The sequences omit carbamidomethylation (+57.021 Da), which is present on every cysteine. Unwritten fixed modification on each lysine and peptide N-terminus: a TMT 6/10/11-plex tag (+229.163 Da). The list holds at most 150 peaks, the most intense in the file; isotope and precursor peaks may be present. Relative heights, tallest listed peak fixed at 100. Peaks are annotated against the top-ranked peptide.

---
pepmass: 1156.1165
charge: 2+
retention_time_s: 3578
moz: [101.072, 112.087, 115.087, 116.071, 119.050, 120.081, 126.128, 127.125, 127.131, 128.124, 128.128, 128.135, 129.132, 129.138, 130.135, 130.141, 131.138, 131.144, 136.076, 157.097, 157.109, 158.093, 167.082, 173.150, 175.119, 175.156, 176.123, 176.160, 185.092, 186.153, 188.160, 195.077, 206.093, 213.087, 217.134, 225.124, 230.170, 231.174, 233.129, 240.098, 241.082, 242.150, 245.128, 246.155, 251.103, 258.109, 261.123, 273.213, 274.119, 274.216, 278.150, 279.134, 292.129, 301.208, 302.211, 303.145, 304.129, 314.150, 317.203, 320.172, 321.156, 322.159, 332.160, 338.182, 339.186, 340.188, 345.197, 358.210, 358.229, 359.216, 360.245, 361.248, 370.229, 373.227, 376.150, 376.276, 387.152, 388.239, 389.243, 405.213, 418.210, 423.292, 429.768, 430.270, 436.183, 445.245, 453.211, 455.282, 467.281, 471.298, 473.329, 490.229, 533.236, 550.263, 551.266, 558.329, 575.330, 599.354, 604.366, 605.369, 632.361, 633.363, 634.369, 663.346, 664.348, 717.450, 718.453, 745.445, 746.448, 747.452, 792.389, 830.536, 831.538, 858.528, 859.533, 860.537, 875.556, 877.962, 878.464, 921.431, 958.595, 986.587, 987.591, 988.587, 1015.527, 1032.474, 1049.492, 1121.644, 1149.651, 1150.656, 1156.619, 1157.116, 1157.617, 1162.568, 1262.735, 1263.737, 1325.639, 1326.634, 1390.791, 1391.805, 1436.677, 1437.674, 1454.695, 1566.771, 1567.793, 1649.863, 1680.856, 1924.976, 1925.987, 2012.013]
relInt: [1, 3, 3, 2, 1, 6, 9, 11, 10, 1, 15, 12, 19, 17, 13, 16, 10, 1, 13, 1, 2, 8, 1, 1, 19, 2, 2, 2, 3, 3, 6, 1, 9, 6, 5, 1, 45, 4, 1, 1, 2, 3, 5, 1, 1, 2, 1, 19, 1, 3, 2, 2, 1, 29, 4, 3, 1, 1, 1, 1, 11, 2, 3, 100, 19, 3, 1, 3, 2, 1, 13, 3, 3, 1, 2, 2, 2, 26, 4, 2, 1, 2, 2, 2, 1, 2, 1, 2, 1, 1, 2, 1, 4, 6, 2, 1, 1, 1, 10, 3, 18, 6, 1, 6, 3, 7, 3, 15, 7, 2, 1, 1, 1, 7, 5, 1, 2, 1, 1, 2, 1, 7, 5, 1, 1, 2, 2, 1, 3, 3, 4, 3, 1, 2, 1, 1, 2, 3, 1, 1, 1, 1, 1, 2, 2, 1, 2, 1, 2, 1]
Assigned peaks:
175.119  y1
338.182  y2
453.211  y3
550.263  y4
663.346  y5
792.389  y6
921.431  y7
1049.492  y8
1162.568  y9
1325.639  y10
1566.771  y12
301.208  b1
388.239  b2
632.361  b4
745.445  b5
858.528  b6
986.587  b7
1149.651  b8
1262.735  b9
1390.791  b10
157.109  y1-H2O
158.093  y1-NH3
320.172  y2-H2O
321.156  y2-NH3
436.183  y3-NH3
533.236  y4-NH3
1436.677  y11-NH3
370.229  b2-H2O
467.281  b3-H2O
273.213  a1
360.245  a2
604.366  a4
717.450  a5
830.536  a6
958.595  a7
157.097  internal-SP-CO
167.082  internal-SP-H2O
185.092  internal-SP
213.087  internal-PD
217.134  internal-PF-CO
240.098  internal-QE-H2O
242.150  internal-LQ
245.128  internal-PF
258.109  internal-QE
292.129  internal-QY
314.150  internal-SPF-H2O
332.160  internal-SPF
340.188  internal-EIP
358.210  internal-PFL
376.150  internal-PDY
387.152  internal-QEE
405.213  internal-LQY
445.245  internal-SPFL
471.298  internal-PFLL
599.354  internal-PFLLQ
101.072  Q immonium
112.087  R-NH3 immonium
120.081  F immonium
136.076  Y immonium
230.170  whole tag
126.128  reporter
127.125  reporter
127.131  reporter
128.124  reporter
128.128  reporter
128.135  reporter
129.132  reporter
129.138  reporter
130.135  reporter
130.141  reporter
131.138  reporter
131.144  reporter
176.123  y1 M+1
231.174  whole tag M+1
274.216  a1 M+1
302.211  b1 M+1
322.159  y2-NH3 M+1
339.186  y2 M+1
359.216  internal-PFL M+1
361.248  a2 M+1
389.243  b2 M+1
551.266  y4 M+1
605.369  a4 M+1
633.363  b4 M+1
634.369  b4 M+2
664.348  y5 M+1
718.453  a5 M+1
746.448  b5 M+1
747.452  b5 M+2
831.538  a6 M+1
859.533  b6 M+1
860.537  b6 M+2
987.591  b7 M+1
988.587  b7 M+2
1150.656  b8 M+1
1263.737  b9 M+1
1326.634  y10 M+1
1391.805  b10 M+1
1437.674  y11-NH3 M+1
ID: ASPFLLQYIQEEIPDYR
Match confidence: 99%
Formula: C105[13C]4H164N23[15N]O31
Theoretical neutral mass: 2310.2099 Da
Matched intensity: 89%
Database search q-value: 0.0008
Protein match: Phosphoribosyl pyrophosphate synthase-associated protein 2 (Prpsap2, Q8R574)
Protein positions: 165-181
Organism: Mus musculus
Residues the ladder does not order: P3-F4

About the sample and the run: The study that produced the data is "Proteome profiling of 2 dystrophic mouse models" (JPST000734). The sample derives from Mus musculus. Sample conditions: strain: C57BL/6 background; material: tibialis anterior muscle; health: mixed: healthy and Duchenne muscular dystrophy models; multiplexed genotypes: wild type, mdx, mdx52 (3 mice each); fraction: IEF fraction 28. The enzyme used for digestion was trypsin. These are HCD spectra acquired on Q Exactive.